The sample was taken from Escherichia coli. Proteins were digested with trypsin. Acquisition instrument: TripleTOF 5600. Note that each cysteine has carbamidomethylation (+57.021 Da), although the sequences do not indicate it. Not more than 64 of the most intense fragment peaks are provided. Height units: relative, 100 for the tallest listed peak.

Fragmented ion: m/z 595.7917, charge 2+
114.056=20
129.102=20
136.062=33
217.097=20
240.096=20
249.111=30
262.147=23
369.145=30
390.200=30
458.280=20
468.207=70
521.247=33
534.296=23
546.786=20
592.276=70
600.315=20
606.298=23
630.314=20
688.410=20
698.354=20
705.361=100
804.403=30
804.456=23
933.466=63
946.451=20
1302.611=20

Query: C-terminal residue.
Lysine, i.e. K.

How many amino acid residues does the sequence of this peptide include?
The peptide has 11 residues.

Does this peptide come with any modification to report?
No reportable modification.

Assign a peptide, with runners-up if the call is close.
EQEVLAMGADK (firm, 99%)

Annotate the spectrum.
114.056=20 none
129.102=20 y1-H2O
136.062=33 none
217.097=20 none
240.096=20 b2-H2O
249.111=30 none
262.147=23 none
369.145=30 b3-H2O
390.200=30 y4
458.280=20 none
468.207=70 b4-H2O
521.247=33 y5
534.296=23 none
546.786=20 none
592.276=70 y6
600.315=20 none
606.298=23 none
630.314=20 none
688.410=20 none
698.354=20 none
705.361=100 y7
804.403=30 none
804.456=23 none
933.466=63 y9
946.451=20 none
1302.611=20 none

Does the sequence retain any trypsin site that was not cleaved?
None present.

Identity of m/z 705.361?
The ion at m/z 705.361 is y7, corresponding to the last 7 residues (LAMGADK), charge 1+.